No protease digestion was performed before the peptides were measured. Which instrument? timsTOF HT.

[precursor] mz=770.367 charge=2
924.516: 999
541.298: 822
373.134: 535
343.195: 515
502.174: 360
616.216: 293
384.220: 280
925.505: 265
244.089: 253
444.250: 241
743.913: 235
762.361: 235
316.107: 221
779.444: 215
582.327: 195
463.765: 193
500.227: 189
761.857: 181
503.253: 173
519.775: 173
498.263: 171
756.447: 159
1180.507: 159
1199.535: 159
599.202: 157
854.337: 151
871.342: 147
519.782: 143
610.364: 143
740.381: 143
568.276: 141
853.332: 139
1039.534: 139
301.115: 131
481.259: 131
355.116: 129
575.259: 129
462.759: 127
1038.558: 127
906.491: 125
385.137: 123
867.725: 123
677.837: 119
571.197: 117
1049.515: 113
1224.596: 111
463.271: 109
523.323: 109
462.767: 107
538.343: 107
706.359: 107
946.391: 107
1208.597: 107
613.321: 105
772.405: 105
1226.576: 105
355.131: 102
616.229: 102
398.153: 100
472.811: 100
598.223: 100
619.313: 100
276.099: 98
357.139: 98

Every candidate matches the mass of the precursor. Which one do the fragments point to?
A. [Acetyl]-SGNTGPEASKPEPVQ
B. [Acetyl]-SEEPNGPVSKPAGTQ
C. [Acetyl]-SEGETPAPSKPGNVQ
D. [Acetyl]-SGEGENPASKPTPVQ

D, that is, [Acetyl]-SGEGENPASKPTPVQ. Ion types: b and y; matched: 2 for A, 0 for B, 0 for C and 12 for D.

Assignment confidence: 99%
Fragment matches: 343.20 -> y3 | 444.25 -> y4 | 541.30 -> y5 | 924.52 -> y9 | 462.76 -> y9²⁺ | 1038.56 -> y10 | 519.78 -> y10²⁺ | 373.13 -> b4 | 502.17 -> b5 | 616.22 -> b6 | 871.34 -> b9 | 500.23 -> b10²⁺ | 906.49 -> y9-H2O | 355.13 -> b4-H2O | 599.20 -> b6-NH3 | 853.33 -> b9-H2O | 1180.51 -> b12-NH3 | 761.86 -> prec-NH3²⁺ | 301.12 -> internal GEN | 582.33 -> internal PASKPT | 762.36 -> prec-NH3²⁺ iso1 | 854.34 -> b9-H2O iso1